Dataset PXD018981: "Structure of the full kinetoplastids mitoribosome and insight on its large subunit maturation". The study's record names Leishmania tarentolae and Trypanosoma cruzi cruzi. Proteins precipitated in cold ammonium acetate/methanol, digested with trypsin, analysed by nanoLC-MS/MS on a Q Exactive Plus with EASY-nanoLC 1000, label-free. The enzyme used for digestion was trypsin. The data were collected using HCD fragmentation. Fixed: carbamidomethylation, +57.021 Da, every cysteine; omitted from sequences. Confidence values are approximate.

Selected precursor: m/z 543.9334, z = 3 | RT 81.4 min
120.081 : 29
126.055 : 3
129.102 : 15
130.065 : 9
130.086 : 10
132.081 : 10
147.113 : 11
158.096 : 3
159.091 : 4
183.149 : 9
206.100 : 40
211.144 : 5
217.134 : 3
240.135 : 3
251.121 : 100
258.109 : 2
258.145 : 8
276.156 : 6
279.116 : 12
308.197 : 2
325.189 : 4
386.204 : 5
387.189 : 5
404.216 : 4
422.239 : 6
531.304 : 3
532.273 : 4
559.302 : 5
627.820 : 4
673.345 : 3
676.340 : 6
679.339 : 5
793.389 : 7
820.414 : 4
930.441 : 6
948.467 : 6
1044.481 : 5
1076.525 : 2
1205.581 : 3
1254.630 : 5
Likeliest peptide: MFPPINHNFQQEK
Match confidence: 0.99
Mods: none
Molecular formula: C74H108N20O20S
Precursor error: +0.9 ppm
Bonds covered: 10 of 12
Order not fixed by the main ion series: M1-F2, P4-I5
Peak assignments:
147.11	y1
276.16	y2
404.22	y3
532.27	y4
679.34	y5
793.39	y6
930.44	y7
1044.48	y8
1254.63	y10
627.82	y10 2+
676.34	y11 2+
279.12	b2
129.10	y1-H2O
130.09	y1-NH3
258.15	y2-H2O
386.20	y3-H2O
387.19	y3-NH3
251.12	a2
183.15	PI-CO internal
211.14	PI internal
258.11	QE internal
308.20	PPI internal
325.19	PIN internal
422.24	PPIN internal
559.30	PPINH internal
673.35	PPINHN internal
120.08	immonium F